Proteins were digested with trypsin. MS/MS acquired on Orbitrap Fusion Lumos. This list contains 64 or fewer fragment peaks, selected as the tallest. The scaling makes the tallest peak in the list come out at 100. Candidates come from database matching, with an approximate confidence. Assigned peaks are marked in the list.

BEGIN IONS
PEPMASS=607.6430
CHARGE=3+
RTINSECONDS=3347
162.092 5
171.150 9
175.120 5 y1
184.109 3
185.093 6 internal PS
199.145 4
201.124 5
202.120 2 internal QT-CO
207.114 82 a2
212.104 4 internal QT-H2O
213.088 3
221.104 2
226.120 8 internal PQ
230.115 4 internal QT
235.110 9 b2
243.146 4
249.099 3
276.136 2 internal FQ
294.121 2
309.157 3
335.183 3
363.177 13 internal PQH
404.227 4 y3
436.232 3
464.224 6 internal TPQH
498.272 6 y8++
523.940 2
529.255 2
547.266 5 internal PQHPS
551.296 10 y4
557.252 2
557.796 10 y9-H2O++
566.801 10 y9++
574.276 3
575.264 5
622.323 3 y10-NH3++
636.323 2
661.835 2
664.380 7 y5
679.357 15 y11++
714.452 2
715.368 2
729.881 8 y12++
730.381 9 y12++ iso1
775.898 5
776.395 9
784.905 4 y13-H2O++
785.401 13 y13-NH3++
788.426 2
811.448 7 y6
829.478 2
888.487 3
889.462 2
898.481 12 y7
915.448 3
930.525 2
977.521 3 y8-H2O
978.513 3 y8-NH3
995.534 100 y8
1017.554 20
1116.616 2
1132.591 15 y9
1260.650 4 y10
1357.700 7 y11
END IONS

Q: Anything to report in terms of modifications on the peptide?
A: No, nothing to report.

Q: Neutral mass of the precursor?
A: Result 1819.907 Da; calc: (m/z − 1.00728) × 3.

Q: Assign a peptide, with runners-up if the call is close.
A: {"SFQTPQHPSFLFQTR": "99%"}

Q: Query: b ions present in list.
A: b2.

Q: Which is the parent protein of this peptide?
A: Galectin-3-binding protein (LOC113939239, A0A6J2FLH2), residues 737 to 751.

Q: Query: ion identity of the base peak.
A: That's y8 at m/z 995.534, in other words the last 8 residues (PSFLFQTR), charge 1+.

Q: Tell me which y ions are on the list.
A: y1, y3, y4, y5, y6, y7, y8, y9, y10, y11 and y12.